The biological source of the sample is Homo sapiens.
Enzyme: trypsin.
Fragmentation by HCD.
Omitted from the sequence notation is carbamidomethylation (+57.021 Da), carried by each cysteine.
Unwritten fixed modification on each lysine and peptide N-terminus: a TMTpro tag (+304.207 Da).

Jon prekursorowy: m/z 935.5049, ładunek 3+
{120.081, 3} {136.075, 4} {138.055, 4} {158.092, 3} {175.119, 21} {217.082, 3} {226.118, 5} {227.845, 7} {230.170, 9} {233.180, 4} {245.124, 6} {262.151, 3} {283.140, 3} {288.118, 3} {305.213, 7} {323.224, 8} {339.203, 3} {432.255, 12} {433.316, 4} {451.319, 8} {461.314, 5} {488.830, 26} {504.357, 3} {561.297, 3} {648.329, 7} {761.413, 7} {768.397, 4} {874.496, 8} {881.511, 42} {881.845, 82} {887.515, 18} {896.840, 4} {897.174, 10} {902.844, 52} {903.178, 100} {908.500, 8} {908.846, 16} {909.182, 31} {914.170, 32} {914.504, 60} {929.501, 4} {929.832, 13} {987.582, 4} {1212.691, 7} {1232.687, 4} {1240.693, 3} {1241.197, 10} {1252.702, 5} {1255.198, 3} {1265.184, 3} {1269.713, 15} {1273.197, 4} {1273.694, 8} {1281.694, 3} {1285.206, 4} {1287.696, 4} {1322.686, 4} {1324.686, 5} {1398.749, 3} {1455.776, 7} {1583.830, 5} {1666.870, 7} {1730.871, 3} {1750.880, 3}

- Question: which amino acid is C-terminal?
  Arginine [R].

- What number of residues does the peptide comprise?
  Number of residues: 19.

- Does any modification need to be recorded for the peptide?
  Modified: yes (phosphorylation on T3 and oxidation on M4).

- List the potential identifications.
  RKT[+79.9663]M[+15.9949]QGEGPQLLLSEAVSR (prob. 99%)

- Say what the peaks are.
  158.092: y1-NH3; 175.119: y1; 245.124: y2-NH3; 262.151: y2; 283.140: int GPQ; 288.118: int SEA; 305.213: tag ion; 339.203: int PQL; 432.255: y4; 433.316: a1; 461.314: b1; 488.830: b3-H3PO4 2+; 561.297: y5; 648.329: y6; 761.413: y7; 768.397: b7 2+; 874.496: y8; 902.844: precursor-H3PO4 3+; 903.178: precursor-H3PO4 3+ isotope; 914.170: precursor-CH4SO 3+; 914.504: precursor-CH4SO 3+ isotope; 929.501: precursor-H2O 3+; 929.832: precursor-NH3 3+; 987.582: y9; 1212.691: y11; 1269.713: y12; 1398.749: y13; 1455.776: y14; 1583.830: y15; 1666.870: y16-CH4SO; 1730.871: y16

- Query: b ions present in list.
  b1 and b7.

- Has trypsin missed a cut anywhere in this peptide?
  No cut occurred after R1 and K2, so the count is 2.

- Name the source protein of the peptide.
  Large proline-rich protein BAG6 (BAG6, P46379), residues 1051 to 1069.